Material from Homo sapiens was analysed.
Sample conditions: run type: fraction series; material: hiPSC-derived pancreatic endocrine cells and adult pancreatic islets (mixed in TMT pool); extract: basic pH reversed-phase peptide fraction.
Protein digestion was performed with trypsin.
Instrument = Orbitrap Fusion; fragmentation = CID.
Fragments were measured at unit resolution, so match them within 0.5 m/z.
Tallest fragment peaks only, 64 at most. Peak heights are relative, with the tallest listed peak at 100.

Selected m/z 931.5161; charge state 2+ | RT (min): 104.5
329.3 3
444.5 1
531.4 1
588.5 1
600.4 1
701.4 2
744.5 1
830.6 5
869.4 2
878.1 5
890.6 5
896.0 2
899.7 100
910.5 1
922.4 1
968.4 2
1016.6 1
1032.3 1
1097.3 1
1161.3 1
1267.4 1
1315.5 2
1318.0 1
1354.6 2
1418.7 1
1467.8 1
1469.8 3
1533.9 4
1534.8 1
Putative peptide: [+229.1629]-TLSGLEVSM[+15.9949]VTAVPGR (confidence 0.90)
PTMs: a TMT 6/10/11-plex tag on the N-terminus and oxidation on M9
Error: -0.3 ppm
Explained intensity: 9%
Bonds covered: 3 of 15
Taxon: Homo sapiens
Measured neutral mass: 1861.018 Da
Peak labels:
830.6: b6
1533.9: b13
329.3: y3
1534.8: b13 iso1
600.4: y6